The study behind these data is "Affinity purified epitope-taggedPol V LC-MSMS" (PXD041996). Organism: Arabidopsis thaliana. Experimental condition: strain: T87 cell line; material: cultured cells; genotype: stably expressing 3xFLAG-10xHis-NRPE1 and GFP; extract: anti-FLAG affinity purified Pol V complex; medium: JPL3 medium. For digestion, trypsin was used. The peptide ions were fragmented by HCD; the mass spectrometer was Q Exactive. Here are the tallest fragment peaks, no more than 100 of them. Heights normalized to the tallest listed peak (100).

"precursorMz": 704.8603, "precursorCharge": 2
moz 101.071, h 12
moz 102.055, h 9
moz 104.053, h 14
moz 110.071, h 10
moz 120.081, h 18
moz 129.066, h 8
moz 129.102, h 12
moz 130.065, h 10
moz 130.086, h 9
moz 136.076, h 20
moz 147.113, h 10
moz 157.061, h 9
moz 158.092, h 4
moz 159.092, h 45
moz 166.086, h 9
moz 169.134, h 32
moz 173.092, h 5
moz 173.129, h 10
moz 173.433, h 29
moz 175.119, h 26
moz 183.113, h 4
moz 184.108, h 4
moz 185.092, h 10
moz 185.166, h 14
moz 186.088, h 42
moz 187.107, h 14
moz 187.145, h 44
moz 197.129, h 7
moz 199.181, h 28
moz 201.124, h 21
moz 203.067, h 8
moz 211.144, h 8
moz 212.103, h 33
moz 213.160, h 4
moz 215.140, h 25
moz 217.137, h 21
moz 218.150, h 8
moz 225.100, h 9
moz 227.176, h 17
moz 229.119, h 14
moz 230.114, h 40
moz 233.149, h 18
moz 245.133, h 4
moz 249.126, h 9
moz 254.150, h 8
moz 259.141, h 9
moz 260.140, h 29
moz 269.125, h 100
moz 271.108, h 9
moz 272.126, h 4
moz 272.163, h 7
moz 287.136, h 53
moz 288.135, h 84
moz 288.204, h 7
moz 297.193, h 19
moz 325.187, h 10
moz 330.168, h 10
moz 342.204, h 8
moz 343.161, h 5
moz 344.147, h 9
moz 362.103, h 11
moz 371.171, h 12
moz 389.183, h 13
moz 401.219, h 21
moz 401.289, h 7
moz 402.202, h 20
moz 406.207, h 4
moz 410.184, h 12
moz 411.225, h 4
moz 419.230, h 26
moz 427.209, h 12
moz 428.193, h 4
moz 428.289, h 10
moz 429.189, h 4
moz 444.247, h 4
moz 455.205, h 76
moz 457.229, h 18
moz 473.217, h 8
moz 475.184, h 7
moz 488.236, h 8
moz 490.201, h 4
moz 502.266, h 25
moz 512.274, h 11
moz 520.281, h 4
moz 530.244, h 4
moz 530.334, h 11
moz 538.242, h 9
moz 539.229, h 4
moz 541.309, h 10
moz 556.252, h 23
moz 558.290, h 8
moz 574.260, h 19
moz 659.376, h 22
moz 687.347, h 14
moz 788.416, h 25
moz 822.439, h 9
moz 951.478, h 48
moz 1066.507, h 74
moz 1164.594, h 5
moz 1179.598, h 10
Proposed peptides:
  GATIDYEEELIR	90%
Calculated mass: 1407.6882 Da
Explained intensity: 22%
Bonds covered: 10 of 11
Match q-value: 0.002
Measured neutral mass: 1407.706 Da
Residues whose order the peaks leave open: G1-A2
Fragment annotation: 175.119 y1; 288.204 y2; 401.289 y3; 530.334 y4; 659.376 y5; 788.416 y6; 951.478 y7; 1066.507 y8; 1179.598 y9; 129.066 b2; 230.114 b3; 158.092 y1-NH3; 212.103 b3-H2O; 325.187 b4-H2O; 101.071 a2; 330.168 internal TID; 102.055 immonium E; 136.076 immonium Y